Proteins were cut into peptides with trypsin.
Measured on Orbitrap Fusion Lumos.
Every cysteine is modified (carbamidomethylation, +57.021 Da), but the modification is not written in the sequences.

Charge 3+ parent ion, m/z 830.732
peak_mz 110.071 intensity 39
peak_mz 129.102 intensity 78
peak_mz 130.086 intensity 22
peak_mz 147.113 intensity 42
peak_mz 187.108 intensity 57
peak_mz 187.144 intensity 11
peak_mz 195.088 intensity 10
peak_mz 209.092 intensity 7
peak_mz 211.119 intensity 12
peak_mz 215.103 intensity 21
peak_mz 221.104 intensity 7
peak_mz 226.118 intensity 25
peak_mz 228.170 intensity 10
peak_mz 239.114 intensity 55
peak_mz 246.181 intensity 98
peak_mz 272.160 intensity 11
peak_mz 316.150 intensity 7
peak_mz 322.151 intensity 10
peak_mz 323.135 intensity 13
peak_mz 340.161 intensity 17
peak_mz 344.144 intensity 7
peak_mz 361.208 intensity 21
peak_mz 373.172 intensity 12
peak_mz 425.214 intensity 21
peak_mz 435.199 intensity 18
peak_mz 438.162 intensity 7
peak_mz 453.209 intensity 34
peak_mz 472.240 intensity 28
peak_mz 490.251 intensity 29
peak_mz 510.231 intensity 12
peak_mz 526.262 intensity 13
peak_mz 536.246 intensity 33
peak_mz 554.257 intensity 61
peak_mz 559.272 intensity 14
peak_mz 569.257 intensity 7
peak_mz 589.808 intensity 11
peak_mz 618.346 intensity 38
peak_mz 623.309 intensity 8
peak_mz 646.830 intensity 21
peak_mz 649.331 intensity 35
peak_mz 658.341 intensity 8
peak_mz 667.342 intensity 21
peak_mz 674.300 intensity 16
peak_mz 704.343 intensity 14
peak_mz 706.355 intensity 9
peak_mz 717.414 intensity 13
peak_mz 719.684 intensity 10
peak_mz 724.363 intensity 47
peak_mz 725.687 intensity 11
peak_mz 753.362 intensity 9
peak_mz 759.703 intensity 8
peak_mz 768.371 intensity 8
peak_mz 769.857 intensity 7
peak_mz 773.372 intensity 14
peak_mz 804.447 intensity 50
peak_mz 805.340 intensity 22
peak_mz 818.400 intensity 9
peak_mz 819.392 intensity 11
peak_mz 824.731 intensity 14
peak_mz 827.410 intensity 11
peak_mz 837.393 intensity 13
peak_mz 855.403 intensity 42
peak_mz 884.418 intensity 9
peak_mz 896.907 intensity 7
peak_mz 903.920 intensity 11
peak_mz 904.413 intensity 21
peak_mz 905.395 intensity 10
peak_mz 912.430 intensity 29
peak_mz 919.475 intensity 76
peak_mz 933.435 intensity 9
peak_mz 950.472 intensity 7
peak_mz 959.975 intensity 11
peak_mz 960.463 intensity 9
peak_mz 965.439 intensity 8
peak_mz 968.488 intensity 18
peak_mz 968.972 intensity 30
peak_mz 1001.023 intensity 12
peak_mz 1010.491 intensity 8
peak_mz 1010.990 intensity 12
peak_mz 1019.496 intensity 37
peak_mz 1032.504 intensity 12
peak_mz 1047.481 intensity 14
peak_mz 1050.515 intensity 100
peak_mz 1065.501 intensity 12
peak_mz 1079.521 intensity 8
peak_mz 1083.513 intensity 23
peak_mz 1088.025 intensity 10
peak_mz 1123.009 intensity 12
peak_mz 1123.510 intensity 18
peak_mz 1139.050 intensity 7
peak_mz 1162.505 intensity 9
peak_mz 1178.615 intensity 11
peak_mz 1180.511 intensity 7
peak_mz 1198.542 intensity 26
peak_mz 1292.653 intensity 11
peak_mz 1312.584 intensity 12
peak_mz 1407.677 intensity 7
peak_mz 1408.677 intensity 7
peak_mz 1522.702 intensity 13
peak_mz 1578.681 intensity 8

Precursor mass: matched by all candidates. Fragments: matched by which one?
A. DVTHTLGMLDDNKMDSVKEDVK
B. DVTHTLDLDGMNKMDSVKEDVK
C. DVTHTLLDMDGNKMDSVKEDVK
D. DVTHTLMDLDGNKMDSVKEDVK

The answer is A.

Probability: 99%
Interpreted peaks:
110.071	imm. H
129.102	y1-H2O
130.086	y1-NH3
147.113	y1
187.108	a2
211.119	int TH-CO
215.103	b2
221.104	int TH-H2O
228.170	y2-H2O
239.114	int TH
246.181	y2
272.160	int TLG
316.150	b3
322.151	int THT-H2O
340.161	int THT
344.144	int LDD
361.208	y3
373.172	int KED
425.214	a4
435.199	b4-H2O
453.209	b4
472.240	y4-H2O
490.251	y4
526.262	a5
536.246	b5-H2O
554.257	b5
589.808	y10²⁺
618.346	y5
646.830	y11²⁺
649.331	b6-H2O
667.342	b6
704.343	y12²⁺
706.355	b7-H2O
717.414	y6
724.363	b7
725.687	y19³⁺
804.447	y7
818.400	y14²⁺
824.731	parent-H2O³⁺
827.410	a8
837.393	b8-H2O
855.403	b8
903.920	y16-NH3²⁺
912.430	y16²⁺
919.475	y8
950.472	b9-H2O
959.975	y17-H2O²⁺
960.463	y17-NH3²⁺
968.488	b9
968.972	y17²⁺
1010.491	y18-H2O²⁺
1010.990	y18-NH3²⁺
1019.496	y18²⁺
1032.504	y9-H2O
1050.515	y9
1065.501	b19²⁺
1079.521	y19-NH3²⁺
1083.513	b10
1088.025	y19²⁺
1123.009	b20²⁺
1123.510	b20²⁺ isotope
1178.615	y10
1198.542	b11
1292.653	y11
1312.584	b12
1407.677	y12
1408.677	y12 isotope
1522.702	y13